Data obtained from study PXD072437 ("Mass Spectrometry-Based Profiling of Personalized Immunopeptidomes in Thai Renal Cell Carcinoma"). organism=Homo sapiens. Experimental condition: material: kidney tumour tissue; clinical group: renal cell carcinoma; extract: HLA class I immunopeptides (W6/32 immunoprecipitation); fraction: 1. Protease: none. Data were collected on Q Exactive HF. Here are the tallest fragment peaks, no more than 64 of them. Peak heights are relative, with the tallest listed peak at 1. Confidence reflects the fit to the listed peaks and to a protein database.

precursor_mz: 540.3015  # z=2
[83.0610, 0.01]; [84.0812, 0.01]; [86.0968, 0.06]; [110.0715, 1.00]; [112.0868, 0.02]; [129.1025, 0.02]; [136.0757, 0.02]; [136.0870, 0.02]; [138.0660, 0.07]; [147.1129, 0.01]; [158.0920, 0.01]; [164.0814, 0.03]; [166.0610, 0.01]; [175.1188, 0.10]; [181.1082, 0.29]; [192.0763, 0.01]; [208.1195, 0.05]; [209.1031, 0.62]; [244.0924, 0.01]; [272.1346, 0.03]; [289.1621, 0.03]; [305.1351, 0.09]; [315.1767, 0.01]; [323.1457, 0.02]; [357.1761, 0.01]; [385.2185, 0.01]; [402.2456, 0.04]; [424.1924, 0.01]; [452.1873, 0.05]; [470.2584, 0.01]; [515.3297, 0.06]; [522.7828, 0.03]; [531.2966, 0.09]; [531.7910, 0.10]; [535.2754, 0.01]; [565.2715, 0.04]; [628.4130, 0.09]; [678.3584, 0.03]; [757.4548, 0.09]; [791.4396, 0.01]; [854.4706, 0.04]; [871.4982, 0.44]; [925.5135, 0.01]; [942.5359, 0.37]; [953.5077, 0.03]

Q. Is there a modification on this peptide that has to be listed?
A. Negative.

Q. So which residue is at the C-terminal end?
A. R = arginine.

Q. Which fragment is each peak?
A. 175.1188 y1 | 289.1621 y2 | 402.2456 y3 | 515.3297 y4 | 628.4130 y5 | 757.4548 y6 | 871.4982 y7 | 942.5359 y8 | 209.1031 b2 | 323.1457 b3 | 452.1873 b4 | 565.2715 b5 | 678.3584 b6 | 791.4396 b7 | 158.0920 y1-NH3 | 272.1346 y2-NH3 | 385.2185 y3-NH3 | 854.4706 y7-NH3 | 925.5135 y8-NH3 | 305.1351 b3-H2O | 181.1082 a2 | 424.1924 a4 | 531.2966 precursor-H2O++ | 531.7910 precursor-NH3++ | 244.0924 int NE | 357.1761 int NEL | 470.2584 int NELL | 86.0968 immonium L/I | 110.0715 immonium H | 112.0868 immonium R-NH3

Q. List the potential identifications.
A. HANELLLNR [near certain]

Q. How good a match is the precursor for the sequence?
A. The error is +0.1 ppm, given a calculated m/z of 540.3014.

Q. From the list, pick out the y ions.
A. y1, y2, y3, y4, y5, y6, y7 and y8.

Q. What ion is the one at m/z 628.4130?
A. Identity of m/z 628.4130: y5 - the last 5 residues (LLLNR), charge 1+.

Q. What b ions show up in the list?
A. b2, b3, b4, b5, b6 and b7.